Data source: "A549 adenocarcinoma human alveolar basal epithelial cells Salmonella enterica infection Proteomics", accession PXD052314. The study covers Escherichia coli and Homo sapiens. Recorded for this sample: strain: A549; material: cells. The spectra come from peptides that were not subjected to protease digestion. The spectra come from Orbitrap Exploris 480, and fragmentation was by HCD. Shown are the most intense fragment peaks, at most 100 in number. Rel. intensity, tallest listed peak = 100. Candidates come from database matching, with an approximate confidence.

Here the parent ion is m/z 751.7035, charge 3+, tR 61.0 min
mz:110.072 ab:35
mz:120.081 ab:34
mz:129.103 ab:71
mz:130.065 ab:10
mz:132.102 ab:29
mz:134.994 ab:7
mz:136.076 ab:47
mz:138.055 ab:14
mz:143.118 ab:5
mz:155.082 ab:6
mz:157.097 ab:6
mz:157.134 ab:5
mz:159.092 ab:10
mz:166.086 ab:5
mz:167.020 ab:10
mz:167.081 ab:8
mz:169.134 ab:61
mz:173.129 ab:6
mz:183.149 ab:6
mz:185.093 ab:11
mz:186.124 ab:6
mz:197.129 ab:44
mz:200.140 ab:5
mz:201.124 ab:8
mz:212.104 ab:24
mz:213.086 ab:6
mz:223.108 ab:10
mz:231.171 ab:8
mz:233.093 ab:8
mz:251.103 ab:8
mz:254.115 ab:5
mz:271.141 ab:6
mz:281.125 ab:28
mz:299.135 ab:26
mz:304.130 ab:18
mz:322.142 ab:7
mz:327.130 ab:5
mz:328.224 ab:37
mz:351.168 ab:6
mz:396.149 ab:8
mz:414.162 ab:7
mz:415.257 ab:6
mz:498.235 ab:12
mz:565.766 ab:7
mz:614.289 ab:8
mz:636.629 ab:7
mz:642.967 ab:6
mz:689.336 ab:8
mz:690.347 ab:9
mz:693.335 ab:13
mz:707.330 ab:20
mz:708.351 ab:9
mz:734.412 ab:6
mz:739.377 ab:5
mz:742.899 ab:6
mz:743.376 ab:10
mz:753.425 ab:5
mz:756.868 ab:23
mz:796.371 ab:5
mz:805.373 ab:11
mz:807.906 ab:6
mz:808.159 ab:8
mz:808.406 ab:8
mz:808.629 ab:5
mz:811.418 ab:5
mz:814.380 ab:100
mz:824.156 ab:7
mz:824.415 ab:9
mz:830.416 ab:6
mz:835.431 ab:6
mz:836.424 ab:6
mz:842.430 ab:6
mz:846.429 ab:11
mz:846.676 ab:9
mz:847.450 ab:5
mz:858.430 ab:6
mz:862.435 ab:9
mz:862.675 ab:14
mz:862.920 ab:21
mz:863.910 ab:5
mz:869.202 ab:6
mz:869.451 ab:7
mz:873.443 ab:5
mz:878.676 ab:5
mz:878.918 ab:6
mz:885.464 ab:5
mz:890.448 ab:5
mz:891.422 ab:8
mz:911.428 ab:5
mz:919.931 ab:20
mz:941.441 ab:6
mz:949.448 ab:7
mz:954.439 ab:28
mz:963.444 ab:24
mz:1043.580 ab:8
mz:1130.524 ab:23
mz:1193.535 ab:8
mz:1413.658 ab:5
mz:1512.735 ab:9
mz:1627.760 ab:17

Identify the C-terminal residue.
Leucine or isoleucine [L/I].

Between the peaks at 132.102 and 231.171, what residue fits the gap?
Gap: 99.069 | Match: valine (V) | Residue mass: 99.068

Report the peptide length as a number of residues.
It has 20 residues.

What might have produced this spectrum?
YSALGSHREEPWVDPNSPVL
Posterior probability: 99%

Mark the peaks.
110.072 -> imm. H, 132.102 -> y1, 136.076 -> imm. Y, 157.097 -> int. SP-CO, 159.092 -> imm. W, 167.081 -> int. SP-H2O, 169.134 -> int. PV-CO, 185.093 -> int. SP, 197.129 -> int. PV, 212.104 -> int. PN, 213.086 -> int. DP, 223.108 -> a2, 231.171 -> y2, 233.093 -> b2-H2O, 251.103 -> b2, 281.125 -> int. PNS-H2O, 299.135 -> int. PNS, 304.130 -> b3-H2O, 322.142 -> b3, 327.130 -> int. DPN, 328.224 -> y3, 414.162 -> int. DPNS, 415.257 -> y4, 498.235 -> int. PWVD, 565.766 -> b10^2, 614.289 -> b11^2, 707.330 -> b12^2, 756.868 -> b13^2, 805.373 -> b14-H2O^2, 814.380 -> b14^2, 919.931 -> b16^2, 954.439 -> b17-H2O^2, 963.444 -> b17^2, 1130.524 -> b10, 1413.658 -> b12, 1512.735 -> b13, 1627.760 -> b14

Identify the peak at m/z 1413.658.
Ion: b12. m/z: 1413.658. Corresponds to the first 12 residues (YSALGSHREEPW), charge 1+.